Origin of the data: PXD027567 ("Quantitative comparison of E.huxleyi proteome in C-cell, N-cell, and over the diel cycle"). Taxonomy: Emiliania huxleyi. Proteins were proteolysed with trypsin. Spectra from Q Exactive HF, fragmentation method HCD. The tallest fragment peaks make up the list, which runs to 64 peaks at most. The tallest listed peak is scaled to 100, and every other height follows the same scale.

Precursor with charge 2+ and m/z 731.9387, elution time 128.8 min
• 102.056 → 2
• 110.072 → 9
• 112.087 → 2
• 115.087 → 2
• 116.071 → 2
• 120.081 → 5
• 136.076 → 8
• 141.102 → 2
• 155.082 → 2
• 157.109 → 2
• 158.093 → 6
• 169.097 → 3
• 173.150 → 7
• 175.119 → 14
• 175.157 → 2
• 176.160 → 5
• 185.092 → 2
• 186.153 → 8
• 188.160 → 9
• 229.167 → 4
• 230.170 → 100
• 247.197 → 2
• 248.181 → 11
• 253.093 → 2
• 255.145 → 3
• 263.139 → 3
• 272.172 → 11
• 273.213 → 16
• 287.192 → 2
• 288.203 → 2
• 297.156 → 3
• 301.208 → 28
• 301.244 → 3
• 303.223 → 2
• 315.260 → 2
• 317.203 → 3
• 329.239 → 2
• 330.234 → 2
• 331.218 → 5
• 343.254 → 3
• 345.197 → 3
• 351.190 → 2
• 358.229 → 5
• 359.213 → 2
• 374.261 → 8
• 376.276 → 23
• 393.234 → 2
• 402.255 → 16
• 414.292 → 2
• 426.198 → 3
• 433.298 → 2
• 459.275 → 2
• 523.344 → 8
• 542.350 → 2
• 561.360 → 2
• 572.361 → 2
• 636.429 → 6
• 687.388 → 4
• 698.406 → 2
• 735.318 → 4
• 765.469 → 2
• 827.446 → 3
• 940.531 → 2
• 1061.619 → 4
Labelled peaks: whole tag 230.170, b1 301.208, y1 376.276, a1 273.213, b2 402.255, y2 523.344, a2 374.261, y3 636.429, imm F 120.081, y7 1061.619, internal PAQ 297.156, internal PAQE 426.198, b6 827.446, imm E 102.056, b5 698.406, y4 765.469, b7 940.531
Hits:
1. [TMT6plex]-ATPAQELFK[TMT6plex] [0.99]
PTMs: a TMT 6/10/11-plex tag on the N-terminus and a TMT 6/10/11-plex tag on K9 | Precursor error: +2.1 ppm | Share of listed intensity explained: 56% | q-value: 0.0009 | Observed mass: 1461.863 Da | Residues whose order the peaks leave open: P3-Q5